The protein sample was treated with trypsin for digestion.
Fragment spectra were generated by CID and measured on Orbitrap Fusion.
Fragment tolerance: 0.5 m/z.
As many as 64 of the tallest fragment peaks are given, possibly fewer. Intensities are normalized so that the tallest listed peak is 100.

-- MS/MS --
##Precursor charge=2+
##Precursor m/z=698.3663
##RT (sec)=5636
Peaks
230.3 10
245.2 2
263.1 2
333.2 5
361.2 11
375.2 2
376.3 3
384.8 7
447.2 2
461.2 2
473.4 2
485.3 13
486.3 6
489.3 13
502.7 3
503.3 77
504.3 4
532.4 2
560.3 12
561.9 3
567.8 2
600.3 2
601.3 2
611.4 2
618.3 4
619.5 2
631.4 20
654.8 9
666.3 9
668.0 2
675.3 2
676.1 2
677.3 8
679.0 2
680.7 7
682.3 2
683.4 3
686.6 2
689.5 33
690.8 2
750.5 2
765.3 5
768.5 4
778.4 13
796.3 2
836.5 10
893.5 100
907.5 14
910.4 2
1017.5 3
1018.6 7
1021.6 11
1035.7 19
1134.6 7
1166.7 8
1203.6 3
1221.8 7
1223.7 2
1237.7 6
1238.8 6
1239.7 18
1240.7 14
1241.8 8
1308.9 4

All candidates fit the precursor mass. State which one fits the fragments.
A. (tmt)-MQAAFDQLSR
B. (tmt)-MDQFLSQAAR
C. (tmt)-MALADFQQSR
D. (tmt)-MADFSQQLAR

A
For the b and y ions, the match counts are 16 for A, 5 for B, 5 for C and 3 for D.

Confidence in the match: 99%
Explained peaks: 503.3 y4; 618.3 y5; 765.3 y6; 836.5 y7; 907.5 y8; 1035.7 y9; 361.2 b1; 489.3 b2; 560.3 b3; 631.4 b4; 778.4 b5; 893.5 b6; 1021.6 b7; 1134.6 b8; 1221.8 b9; 485.3 y4-H2O; 600.3 y5-H2O; 1017.5 y9-H2O; 1018.6 y9-NH3; 1203.6 b9-H2O; 333.2 a1; 461.2 a2; 532.4 a3; 750.5 a5; 689.5 p-H2O^2+; 504.3 y4 M+1; 619.5 y5 M+1